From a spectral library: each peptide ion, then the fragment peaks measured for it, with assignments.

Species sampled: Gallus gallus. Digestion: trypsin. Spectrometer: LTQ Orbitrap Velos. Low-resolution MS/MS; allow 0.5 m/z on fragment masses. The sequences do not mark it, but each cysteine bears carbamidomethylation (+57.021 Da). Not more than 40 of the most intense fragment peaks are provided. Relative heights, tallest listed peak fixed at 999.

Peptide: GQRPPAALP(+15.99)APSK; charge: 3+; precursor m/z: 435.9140
185.2 ... 30
186.0 ... 20
258.1 ... 195 "y5²⁺"
258.8 ... 28
304.1 ... 59
314.9 ... 66 "y6²⁺"
331.2 ... 43 "y3"
339.8 ... 106 "b7²⁺"
373.9 ... 29
382.3 ... 126
382.9 ... 25
387.7 ... 215
388.5 ... 24
393.7 ... 25
396.4 ... 999 "b8²⁺"
397.6 ... 21
400.4 ... 22
402.2 ... 30
405.4 ... 101
409.4 ... 45
411.2 ... 23
485.2 ... 25
486.7 ... 22
498.7 ... 22
504.2 ... 21
505.6 ... 28
508.9 ... 25
515.4 ... 715 "y5"
516.3 ... 140 "y5 isotope"
519.9 ... 36
537.2 ... 31
538.9 ... 36
561.1 ... 69 "y11²⁺"
606.4 ... 25
607.4 ... 36 "b6"
628.4 ... 32 "y6"
678.5 ... 72 "b7"
699.5 ... 32 "y7"
791.6 ... 66 "b8"
792.6 ... 21 "b8 isotope"
Assignment confidence: 90%

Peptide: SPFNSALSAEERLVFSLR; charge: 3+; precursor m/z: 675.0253
314.0 ... 66
332.0 ... 57 "b3"
446.0 ... 109 "y7²⁺ or b4"
510.4 ... 306 "y8²⁺"
522.3 ... 66 "y4"
542.2 ... 103
543.0 ... 143
574.7 ... 62
586.6 ... 60
587.8 ... 48
602.1 ... 54
604.3 ... 56 "b6"
608.1 ... 115
610.2 ... 77
611.2 ... 117
614.3 ... 67
621.2 ... 76 "y5"
630.4 ... 78
636.3 ... 49 "b12-H2O²⁺"
638.3 ... 61
639.2 ... 77
640.6 ... 239
642.5 ... 56
646.2 ... 576 "y17³⁺"
648.1 ... 76
710.5 ... 386 "y12²⁺"
711.2 ... 167
746.3 ... 490 "y13²⁺"
780.4 ... 65
781.3 ... 113
789.1 ... 57
789.8 ... 853 "y14²⁺"
817.4 ... 73
837.5 ... 102 "y15-H2O²⁺"
838.3 ... 114
846.3 ... 206
846.9 ... 999 "y15²⁺"
911.8 ... 171
919.8 ... 114
920.4 ... 849 "y16²⁺"
Assignment confidence: 99%